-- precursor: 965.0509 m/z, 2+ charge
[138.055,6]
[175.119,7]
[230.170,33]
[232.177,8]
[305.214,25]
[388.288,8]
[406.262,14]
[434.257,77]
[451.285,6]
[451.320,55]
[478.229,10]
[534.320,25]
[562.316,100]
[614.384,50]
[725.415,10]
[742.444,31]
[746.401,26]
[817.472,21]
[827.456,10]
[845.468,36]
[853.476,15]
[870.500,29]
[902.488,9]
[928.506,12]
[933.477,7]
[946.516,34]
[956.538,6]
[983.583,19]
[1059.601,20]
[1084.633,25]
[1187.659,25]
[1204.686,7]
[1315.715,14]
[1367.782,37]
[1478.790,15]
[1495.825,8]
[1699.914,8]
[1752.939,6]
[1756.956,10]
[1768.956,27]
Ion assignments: tag ion at 305.214; a1 at 406.262; b1 at 434.257; y1 at 451.320; a2 at 534.320; b2 at 562.316; y2 at 614.384; y3-NH3 at 725.415; y3 at 742.444; b4 at 746.401; a5 at 817.472; b5-H2O at 827.456; b5 at 845.468; y4-NH3 at 853.476; y4 at 870.500; b6-H2O at 928.506; b6 at 946.516; parent-NH3^2 at 956.538; y5 at 983.583; b7 at 1059.601; y6 at 1084.633; b8 at 1187.659; b9 at 1315.715; y9 at 1367.782; b10 at 1478.790
Hits:
  (+304.21)-EQPSVTLQQYK(+304.21) | 99%
PTMs: a TMTpro tag on the N-terminus and a TMTpro tag on K11 | Intensity explained: 82% | Order not fixed by the main ion series: P3-S4

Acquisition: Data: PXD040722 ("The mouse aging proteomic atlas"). Biological source: Mus musculus. Recorded for this sample: strain: C57BL/6J; genotype: wild type; mixed in run: ages 6, 15, 24 and 30 months. Digestion was done with trypsin. Instrument for these spectra: Orbitrap Fusion Lumos.